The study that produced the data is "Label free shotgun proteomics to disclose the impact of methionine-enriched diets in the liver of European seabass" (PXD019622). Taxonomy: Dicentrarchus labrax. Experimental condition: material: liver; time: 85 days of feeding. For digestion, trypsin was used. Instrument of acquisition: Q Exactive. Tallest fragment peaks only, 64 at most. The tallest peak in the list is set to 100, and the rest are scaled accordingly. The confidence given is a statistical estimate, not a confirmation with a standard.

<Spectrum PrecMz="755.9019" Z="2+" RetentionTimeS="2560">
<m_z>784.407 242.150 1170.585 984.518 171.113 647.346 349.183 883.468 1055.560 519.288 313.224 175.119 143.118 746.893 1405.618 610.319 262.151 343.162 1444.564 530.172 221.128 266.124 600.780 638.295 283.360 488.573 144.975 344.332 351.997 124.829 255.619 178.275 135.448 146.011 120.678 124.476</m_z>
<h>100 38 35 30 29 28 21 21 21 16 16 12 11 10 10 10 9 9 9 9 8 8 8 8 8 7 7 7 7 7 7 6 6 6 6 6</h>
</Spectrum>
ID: LGAVDATVHQAVSSR [0.99]
Mods: none
Formula: C63H107N21O22
Precursor mass error: -0.5 ppm
Cleavages seen: 12 of 14
Source protein: Protein disulfide-isomerase A6 (pdia6, A0A8P4GEN7)
Residues: 226-240
Stretches of unproven order: L1-G2, A11-V12
Fragment annotation: y1 +R at 175.12 | y2 +S at 262.15 | y3 +S at 349.18 | y5 +AV at 519.29 | y6 +Q at 647.35 | y7 +H at 784.41 | y8 +V at 883.47 | y9 +T at 984.52 | y10 +A at 1055.56 | y11 +D at 1170.59 | b2 +LG at 171.11 | b3 +A at 242.15 | b7-H2O at 610.32 | a2 at 143.12 | parent-H2O++ at 746.89 | internal HQ at 266.12 | internal GAVD at 343.16